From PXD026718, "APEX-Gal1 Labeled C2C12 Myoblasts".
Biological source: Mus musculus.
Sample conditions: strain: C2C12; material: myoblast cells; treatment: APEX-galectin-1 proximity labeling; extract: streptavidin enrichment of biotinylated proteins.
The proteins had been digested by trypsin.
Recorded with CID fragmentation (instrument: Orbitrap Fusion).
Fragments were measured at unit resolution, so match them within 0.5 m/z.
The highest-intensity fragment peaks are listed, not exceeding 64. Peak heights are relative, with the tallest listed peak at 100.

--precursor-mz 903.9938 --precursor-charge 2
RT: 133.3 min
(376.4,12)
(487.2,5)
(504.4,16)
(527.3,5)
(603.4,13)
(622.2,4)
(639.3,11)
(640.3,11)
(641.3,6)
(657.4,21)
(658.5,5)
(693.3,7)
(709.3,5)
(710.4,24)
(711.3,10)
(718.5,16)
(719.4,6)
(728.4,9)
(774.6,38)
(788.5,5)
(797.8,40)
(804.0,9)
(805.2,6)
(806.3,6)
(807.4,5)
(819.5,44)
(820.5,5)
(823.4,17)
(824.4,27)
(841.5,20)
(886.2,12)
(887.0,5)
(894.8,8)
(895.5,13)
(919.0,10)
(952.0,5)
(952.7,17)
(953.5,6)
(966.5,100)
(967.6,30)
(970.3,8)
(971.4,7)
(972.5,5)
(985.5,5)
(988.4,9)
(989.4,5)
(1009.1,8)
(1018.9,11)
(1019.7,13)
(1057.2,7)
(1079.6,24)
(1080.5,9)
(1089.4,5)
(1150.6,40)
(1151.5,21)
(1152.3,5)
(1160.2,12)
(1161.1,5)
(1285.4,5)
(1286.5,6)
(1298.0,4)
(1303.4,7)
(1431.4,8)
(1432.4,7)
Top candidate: SINDNIAIFTDVQK[TMT6plex]
ID confidence: 0.99
Modifications: a TMT 6/10/11-plex tag on K14 | Precursor error: +0.2 ppm | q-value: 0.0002 | Protein match: Cytoskeleton-associated protein 4 (Ckap4, Q8BMK4) | Position in protein: 226-239 | Species: Mus musculus | Measured neutral mass: 1805.973 Da | Order taken from the database: S1-I2, N3-I6
Marked peaks: 376.4: y1 | 504.4: y2 | 603.4: y3 | 718.5: y4 | 819.5: y5 | 966.5: y6 | 1079.6: y7 | 1150.6: y8 | 804.0: y12++ | 657.4: b6 | 728.4: b7 | 841.5: b8 | 988.4: b9 | 527.3: b5-NH3 | 639.3: b6-H2O | 640.3: b6-NH3 | 710.4: b7-H2O | 823.4: b8-H2O | 824.4: b8-NH3 | 641.3: b6-NH3 iso1 | 658.5: b6 iso1 | 711.3: b7-H2O iso1 | 719.4: y4 iso1 | 820.5: y5 iso1 | 967.6: y6 iso1 | 989.4: b9 iso1 | 1080.5: y7 iso1 | 1151.5: y8 iso1